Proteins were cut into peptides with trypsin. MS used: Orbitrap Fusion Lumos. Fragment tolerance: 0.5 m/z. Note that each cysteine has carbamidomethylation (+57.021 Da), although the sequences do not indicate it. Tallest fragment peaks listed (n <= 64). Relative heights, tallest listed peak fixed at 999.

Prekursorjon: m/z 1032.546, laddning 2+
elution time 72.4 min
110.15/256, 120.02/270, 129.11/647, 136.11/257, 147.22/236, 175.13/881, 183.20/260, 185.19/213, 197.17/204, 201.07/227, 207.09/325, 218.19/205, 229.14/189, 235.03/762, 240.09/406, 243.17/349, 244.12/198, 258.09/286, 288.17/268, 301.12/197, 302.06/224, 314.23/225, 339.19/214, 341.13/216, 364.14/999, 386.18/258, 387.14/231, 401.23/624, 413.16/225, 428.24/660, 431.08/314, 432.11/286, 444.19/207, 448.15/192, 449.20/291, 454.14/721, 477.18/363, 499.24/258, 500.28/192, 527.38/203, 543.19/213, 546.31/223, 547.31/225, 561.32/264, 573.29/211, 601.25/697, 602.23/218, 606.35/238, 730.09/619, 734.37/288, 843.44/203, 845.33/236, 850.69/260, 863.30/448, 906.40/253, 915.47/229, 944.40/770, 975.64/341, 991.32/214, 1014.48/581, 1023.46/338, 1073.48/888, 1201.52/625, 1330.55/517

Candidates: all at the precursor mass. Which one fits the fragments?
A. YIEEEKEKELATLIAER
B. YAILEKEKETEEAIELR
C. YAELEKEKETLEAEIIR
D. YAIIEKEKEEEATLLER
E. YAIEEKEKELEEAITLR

(C)
Count of matched b and y ions: 4 for A, 7 for B, 19 for C, 4 for D and 16 for E.

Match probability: 99%
Peak annotations: y1 175.13, a2 207.09, b2 235.03, y2 288.17, b3 364.14, y3 401.23, a4 449.20, b4 477.18, y5 601.25, y5 iso1 602.23, y12 2+ 730.09, b6 734.37, y7 843.44, b7-H2O 845.33, b7 863.30, y15 2+ 915.47, y8 944.40, b8 991.32, precursor-H2O 2+ 1023.46, y9 1073.48, y10 1201.52, y11 1330.55